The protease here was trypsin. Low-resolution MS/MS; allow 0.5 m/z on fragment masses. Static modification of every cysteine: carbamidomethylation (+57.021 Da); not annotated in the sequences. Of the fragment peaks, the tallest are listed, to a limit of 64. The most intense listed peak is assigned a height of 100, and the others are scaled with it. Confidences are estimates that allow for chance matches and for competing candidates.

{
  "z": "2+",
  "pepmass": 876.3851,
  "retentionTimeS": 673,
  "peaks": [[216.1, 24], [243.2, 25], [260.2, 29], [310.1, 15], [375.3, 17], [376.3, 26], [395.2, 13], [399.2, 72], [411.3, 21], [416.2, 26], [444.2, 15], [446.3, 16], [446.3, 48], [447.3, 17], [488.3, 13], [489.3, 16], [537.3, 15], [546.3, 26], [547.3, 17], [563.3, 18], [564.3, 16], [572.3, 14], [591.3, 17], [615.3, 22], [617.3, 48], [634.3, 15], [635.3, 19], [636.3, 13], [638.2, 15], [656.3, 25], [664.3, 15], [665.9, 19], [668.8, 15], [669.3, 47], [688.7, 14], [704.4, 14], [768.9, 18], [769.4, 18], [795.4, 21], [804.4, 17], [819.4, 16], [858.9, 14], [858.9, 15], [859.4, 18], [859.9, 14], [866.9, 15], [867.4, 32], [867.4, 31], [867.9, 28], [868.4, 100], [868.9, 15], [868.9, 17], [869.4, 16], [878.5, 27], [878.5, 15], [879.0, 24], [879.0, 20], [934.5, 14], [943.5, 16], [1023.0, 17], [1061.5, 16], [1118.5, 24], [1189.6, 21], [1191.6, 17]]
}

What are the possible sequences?
QSEAFAGQNEDEADLK (confidence 99%)

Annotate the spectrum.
[(216.1, "b2"), (243.2, "y2-17"), (260.2, "y2"), (375.3, "y3"), (399.2, "b4-17"), (416.2, "b4"), (446.3, "y4"), (447.3, "y4+i"), (546.3, "b5-17"), (563.3, "b5"), (617.3, "b6-17"), (634.3, "b6"), (668.8, "y12(2+)"), (704.4, "y13(2+)"), (768.9, "y14(2+)"), (819.4, "y7 or b8"), (867.4, "precursor-18(2+)"), (1061.5, "y9"), (1118.5, "y10"), (1189.6, "y11")]

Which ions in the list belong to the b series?
b2, b4, b5 and b6.

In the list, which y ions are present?
y2, y3, y4, y9, y10, y11, y12, y13 and y14.

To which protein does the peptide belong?
Protein TOM71 (TOM71, P38825), residues 54 to 69.